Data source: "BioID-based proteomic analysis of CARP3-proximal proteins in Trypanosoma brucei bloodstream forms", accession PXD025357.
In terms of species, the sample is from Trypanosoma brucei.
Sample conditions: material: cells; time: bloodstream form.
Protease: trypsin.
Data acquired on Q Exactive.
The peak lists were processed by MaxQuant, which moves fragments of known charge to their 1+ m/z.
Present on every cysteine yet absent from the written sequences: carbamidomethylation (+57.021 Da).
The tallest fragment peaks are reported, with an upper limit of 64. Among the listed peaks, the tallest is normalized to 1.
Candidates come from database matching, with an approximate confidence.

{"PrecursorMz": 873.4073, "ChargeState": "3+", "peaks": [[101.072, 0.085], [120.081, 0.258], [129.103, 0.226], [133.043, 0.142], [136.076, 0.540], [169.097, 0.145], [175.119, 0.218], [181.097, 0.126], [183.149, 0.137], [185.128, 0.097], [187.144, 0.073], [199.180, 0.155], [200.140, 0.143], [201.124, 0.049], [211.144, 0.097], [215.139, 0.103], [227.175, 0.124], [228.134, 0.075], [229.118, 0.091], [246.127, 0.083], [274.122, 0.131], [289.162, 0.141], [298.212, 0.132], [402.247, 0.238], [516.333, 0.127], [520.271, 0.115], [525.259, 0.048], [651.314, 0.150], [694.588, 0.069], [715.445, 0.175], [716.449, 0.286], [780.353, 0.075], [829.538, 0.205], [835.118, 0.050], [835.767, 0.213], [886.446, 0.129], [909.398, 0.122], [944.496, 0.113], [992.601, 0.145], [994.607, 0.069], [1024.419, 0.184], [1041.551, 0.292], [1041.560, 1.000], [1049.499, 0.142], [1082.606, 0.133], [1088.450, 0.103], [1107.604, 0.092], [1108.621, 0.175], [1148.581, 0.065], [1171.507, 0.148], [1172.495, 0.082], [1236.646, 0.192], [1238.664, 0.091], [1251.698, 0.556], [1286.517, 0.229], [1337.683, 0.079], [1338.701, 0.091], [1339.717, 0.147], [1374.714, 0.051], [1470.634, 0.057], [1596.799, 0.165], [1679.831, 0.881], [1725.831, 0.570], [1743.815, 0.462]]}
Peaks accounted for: y5 520.271, y6 651.314, y7 780.353, y8 909.398, y9 1024.419, y10 1171.507, y11 1286.517, y13 1470.634, b2 228.134, b7 886.446, b8 1049.499, b8++ 525.259, b9 1148.581, y1-H2O 129.103, y2-NH3 201.124, a2 200.140, imm Q 101.072, imm F 120.081, imm C(cam) 133.043, imm Y 136.076
Likeliest peptide: NIKEQLCYVALDFDEEMTNSAK [99%]
PTMs: only the fixed ones; Monoisotopic mass: 2617.2040 Da; Precursor error: -1.5 ppm; Share of listed intensity explained: 26%; Cleavages seen: 11 of 21; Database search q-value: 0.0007; Neutral mass: 2617.200 Da; Stretches of unproven order: N1-I2, K3-C7, A10-L11, T18-K22